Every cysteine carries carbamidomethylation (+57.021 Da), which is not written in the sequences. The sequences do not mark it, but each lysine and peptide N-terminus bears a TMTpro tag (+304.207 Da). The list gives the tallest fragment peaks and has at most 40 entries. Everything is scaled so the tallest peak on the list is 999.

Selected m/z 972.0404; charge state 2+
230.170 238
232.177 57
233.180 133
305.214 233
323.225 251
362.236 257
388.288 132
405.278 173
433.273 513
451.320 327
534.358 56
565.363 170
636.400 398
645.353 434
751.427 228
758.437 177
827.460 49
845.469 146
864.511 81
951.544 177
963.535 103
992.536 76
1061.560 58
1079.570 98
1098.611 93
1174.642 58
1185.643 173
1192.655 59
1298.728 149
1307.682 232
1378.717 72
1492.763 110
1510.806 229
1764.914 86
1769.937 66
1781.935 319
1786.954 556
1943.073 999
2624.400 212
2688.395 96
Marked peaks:
  451.32 y1 +K
  565.36 y2 +N
  636.40 y3 +A
  751.43 y4 +D
  864.51 y5 +I
  951.54 y6 +S
  1098.61 y7 +F
  1185.64 y8 +S
  1298.73 y9 +I
  1510.81 y11 +PD
  362.24 b1 +G
  433.27 b2 +A
  645.35 b4 +PD
  758.44 b5 +I
  845.47 b6 +S
  992.54 b7 +F
  1079.57 b8 +S
  1192.66 b9 +I
  1307.68 b10 +D
  1378.72 b11 +A
  1492.76 b12 +N
  827.46 b6-H2O
  1061.56 b8-H2O
  1174.64 b9-H2O
  405.28 a2
  963.54 precursor-NH3++
  1943.07 precursor
  305.21 whole tag
Top candidate: GAPDISFSIDANK (confidence 99%)
Chemical formula: C74[13C]14H141N17[15N]4O27 | Mass error: +0.3 ppm | Protein match: Dystrobrevin alpha isoform X1 (DTNA, A0A9F5J4H5) | Position in protein: 463-475 | Taxon: Python bivittatus | Order not shown by the fragments: P3-D4

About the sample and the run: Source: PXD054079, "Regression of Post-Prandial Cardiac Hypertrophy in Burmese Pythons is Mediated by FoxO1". Sample from Python bivittatus. Recorded for this sample: material: heart ventricle tissue; mixed: pooled feeding timepoints (TMT multiplex). Protease for the digest: trypsin. Instrument used: Q Exactive HF-X. Fragment m/z values are singly charged equivalents where a charge could be assigned, and as recorded otherwise.